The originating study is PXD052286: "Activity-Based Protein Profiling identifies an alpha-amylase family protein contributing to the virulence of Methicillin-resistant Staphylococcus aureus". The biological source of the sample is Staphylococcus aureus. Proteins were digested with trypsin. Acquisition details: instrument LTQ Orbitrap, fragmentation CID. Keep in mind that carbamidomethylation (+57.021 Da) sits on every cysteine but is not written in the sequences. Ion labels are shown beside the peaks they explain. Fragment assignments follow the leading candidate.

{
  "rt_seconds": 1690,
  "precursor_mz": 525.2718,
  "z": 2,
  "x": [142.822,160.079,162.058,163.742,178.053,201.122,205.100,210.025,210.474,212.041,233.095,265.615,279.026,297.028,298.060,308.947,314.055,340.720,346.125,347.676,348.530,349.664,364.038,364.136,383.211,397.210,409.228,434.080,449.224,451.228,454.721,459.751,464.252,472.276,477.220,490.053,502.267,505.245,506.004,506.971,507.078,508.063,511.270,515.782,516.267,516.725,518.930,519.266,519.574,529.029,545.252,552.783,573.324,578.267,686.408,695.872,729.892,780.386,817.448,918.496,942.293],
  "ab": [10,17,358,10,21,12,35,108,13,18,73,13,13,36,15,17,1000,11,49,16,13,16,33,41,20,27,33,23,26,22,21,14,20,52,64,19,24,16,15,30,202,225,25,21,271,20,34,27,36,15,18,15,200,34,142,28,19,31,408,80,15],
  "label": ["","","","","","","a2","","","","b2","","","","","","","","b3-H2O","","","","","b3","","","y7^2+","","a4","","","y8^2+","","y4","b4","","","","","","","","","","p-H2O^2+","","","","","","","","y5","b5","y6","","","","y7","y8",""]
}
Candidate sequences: {"MTMITPIDK": 0.99}
Modified residues: none
Formula: C45H80N10O14S2
Backbone bonds with an ion: 5 of 8
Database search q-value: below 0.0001
Observed mass: 1048.529 Da
Order taken from the database: P6-K9